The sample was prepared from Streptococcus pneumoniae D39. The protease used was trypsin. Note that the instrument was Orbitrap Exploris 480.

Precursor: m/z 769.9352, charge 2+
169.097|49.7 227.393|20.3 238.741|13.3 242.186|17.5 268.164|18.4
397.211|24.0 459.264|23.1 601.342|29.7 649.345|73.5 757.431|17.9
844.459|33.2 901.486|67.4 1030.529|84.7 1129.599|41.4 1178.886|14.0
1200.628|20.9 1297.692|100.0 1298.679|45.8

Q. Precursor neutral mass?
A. 1537.856 Da, the result of (m/z minus 1.00728) times 2.

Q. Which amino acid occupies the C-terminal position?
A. R (arginine).

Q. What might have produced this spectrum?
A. LKPAVEGSGVAAGGAVR, high

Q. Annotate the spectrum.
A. 1297.692 y15 | 1030.529 y12 | 649.345 y15 2+ | 901.486 y11 | 169.097 internal PA | 1129.599 y13 | 844.459 y10 | 601.342 y7 | 397.211 internal PAVE | 459.264 y5 | 1200.628 y14 | 268.164 internal PAV | 757.431 y9 | 242.186 b2

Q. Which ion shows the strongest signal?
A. The annotation at m/z 1297.692 is y15, which stands for the last 15 residues (PAVEGSGVAAGGAVR), charge 1+.

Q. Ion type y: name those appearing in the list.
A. y5, y7, y9, y10, y11, y12, y13, y14 and y15.